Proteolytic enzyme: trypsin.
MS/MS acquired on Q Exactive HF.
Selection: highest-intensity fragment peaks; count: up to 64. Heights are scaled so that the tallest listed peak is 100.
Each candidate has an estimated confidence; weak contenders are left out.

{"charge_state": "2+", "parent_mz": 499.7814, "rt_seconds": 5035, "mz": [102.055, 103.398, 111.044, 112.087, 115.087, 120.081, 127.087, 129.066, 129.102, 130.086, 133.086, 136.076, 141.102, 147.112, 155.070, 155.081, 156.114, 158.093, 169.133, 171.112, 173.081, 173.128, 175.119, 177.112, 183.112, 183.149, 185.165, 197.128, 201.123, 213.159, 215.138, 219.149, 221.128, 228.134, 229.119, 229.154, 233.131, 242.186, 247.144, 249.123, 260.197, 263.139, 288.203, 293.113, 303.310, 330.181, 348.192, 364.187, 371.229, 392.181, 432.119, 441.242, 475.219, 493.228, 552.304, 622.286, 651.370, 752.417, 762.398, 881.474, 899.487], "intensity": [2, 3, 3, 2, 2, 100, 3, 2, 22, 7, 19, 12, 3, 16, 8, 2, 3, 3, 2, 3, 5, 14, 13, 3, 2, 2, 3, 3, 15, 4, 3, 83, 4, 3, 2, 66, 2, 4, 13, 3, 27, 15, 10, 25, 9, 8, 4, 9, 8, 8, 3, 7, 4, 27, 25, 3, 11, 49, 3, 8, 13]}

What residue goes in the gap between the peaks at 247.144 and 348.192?
Taking the difference yields 101.048, in agreement with threonine (T), residue mass 101.048.

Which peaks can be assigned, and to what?
147.11 y1 +K, 260.20 y2 +I, 552.30 y4 +YE, 651.37 y5 +V, 752.42 y6 +T, 899.49 y7 +F, 247.14 b2 +VF, 348.19 b3 +T, 129.10 y1-H2O, 130.09 y1-NH3, 242.19 y2-H2O, 371.23 y3-H2O, 881.47 y7-H2O, 441.24 y7-H2O^2+, 330.18 b3-H2O, 219.15 a2, 173.13 internal-TV-CO, 183.11 internal-TV-H2O, 201.12 internal-TV, 221.13 internal-FT-CO, 249.12 internal-FT, 263.14 internal-VY, 293.11 internal-YE, 364.19 internal-TVY, 392.18 internal-VYE, 493.23 internal-TVYE, 102.06 imm(E), 120.08 imm(F), 136.08 imm(Y)

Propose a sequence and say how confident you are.
VFTVYEIK, 99%